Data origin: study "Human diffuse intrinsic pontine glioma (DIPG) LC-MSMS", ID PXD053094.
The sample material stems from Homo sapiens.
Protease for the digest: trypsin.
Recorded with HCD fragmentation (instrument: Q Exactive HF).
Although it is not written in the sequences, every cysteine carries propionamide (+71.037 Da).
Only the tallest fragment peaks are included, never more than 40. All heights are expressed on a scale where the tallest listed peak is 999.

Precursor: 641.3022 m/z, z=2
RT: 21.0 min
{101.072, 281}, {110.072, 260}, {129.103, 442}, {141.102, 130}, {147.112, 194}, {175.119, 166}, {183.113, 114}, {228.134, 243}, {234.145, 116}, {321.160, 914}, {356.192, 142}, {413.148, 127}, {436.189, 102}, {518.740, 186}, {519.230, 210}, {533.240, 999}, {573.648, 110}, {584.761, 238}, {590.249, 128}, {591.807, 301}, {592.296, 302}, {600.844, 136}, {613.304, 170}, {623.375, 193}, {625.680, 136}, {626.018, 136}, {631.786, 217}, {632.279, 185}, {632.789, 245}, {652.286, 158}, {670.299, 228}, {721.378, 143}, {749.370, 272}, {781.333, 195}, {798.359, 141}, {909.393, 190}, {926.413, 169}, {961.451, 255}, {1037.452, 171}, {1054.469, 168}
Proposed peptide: LNQQQHPDCK, 99%
Mods: only the fixed ones; Calculated mass: 1280.5932 Da; Precursor mass error: -2.6 ppm; Explained intensity: 71%; Bond coverage: 9 of 9; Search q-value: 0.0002; Residues the ladder does not order: none
Assigned peaks: 147.112 y1 +K, 321.160 y2 +C, 436.189 y3 +D, 533.240 y4 +P, 670.299 y5 +H, 798.359 y6 +Q, 926.413 y7 +Q, 1054.469 y8 +Q, 584.761 y9²⁺ +N, 228.134 b2 +LN, 356.192 b3 +Q, 749.370 b6 +QQH, 961.451 b8 +PD, 129.103 y1-H2O, 652.286 y5-H2O, 781.333 y6-NH3, 909.393 y7-NH3, 1037.452 y8-NH3, 518.740 y8-H2O²⁺, 519.230 y8-NH3²⁺, 721.378 a6, 632.789 precursor-NH3²⁺, 101.072 imm. Q, 110.072 imm. H